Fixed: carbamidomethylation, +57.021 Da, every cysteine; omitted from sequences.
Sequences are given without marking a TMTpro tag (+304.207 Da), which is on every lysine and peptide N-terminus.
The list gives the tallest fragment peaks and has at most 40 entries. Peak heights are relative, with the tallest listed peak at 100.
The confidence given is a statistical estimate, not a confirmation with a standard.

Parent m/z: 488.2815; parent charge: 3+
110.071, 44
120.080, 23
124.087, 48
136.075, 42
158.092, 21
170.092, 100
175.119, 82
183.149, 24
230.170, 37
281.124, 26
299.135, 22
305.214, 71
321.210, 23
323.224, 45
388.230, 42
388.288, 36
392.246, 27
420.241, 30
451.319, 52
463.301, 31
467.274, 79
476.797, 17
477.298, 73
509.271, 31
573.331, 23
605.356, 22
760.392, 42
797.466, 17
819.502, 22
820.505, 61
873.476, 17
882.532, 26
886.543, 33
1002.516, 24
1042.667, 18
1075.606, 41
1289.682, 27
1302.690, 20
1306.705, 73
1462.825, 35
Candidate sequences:
  RELGSLDNVR, probability 99%
Elemental formula: C55[13C]7H108N18[15N]2O20; Monoisotopic mass: 1461.8224 Da; Precursor mass error: +0.2 ppm; Explained intensity: 26%; Bond coverage: 5 of 9; From protein: Biliverdin reductase A (Blvra, Q9CY64); Taxon: Mus musculus; Order not shown by the fragments: G4-D7, N8-V9
Peak assignments: 158.092 = y1-NH3, 175.119 = y1, 305.214 = tag ion, 388.230 = y3, 573.331 = b2-NH3, 760.392 = y7, 873.476 = y8, 1002.516 = y9, 1075.606 = b7, 1462.825 = parent

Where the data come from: Species: Mus musculus. Experimental condition: material: chondrocytes; extract: total protein (unenriched); fraction: 10. The enzyme used for digestion was trypsin. The instrument used was Orbitrap Fusion Lumos.